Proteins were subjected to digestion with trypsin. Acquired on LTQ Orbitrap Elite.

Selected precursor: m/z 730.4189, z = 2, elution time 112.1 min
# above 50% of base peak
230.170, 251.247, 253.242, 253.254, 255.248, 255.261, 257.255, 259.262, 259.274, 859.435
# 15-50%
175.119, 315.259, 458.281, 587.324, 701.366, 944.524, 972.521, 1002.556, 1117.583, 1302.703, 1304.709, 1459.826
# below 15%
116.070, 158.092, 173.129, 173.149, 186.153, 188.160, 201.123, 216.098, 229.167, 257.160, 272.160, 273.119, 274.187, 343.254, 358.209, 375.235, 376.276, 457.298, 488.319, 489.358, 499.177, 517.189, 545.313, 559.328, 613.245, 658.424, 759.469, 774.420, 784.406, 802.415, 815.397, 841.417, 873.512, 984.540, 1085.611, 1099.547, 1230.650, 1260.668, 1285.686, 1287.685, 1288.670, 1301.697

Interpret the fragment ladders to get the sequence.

For the precursor at m/z 730.4189 in charge state 2+, the neutral mass is 1458.823 Da.

The y ions, taken from the C-terminus, build up from water plus a proton (19.018):
y1 175.119: +156.101 = R
y2 274.187: +99.068 = V
y3 375.235: +101.048 = T
y4 488.319: +113.084 = L/I
y6 658.424: +170.105 = a gap consistent with A + V, or G + L/I
y7 759.469: +101.045 = T
y8 873.512: +114.043 = N
y9 1002.556: +129.044 = E
y10 1117.583: +115.027 = D
MH+ minus the last y ion: 342.25 = L/I with the terminal +229.16

b ions read from the N-terminal end; the starting point is a proton (1.007):
b1 343.254: +342.247 = L/I with the terminal +229.16
b2 458.281: +115.027 = D
b3 587.324: +129.043 = E
b4 701.366: +114.042 = N
b5 802.415: +101.049 = T
b6 859.435: +57.020 = G
b7 972.521: +113.086 = L/I
b8 1085.611: +113.090 = L/I
Last b ion to MH+ minus water: 356.21 = an unresolved gap

The spectrum is assigned to (+229.16)-IDENTGLITVR, calculated mass 1458.824 Da. The masses do not tell L from I, so that choice is not read from the ladders.

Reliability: very strong, 99%
Annotated peaks:
y1	175.12
y2	274.19
y3	375.24
y4	488.32
y6	658.42
y7	759.47
y8	873.51
y9	1002.56
y10	1117.58
b1	343.25
b2	458.28
b3	587.32
b4	701.37
b5	802.42
b6	859.44
b7	972.52
b8	1085.61
y1-NH3	158.09
y2-NH3	257.16
y3-NH3	358.21
y9-H2O	984.54
b5-H2O	784.41
b6-H2O	841.42
a1	315.26
a3	559.33
a5	774.42
a7	944.52
parent	1459.83
internal TGL	272.16
internal NTG	273.12
cleaved tag	230.17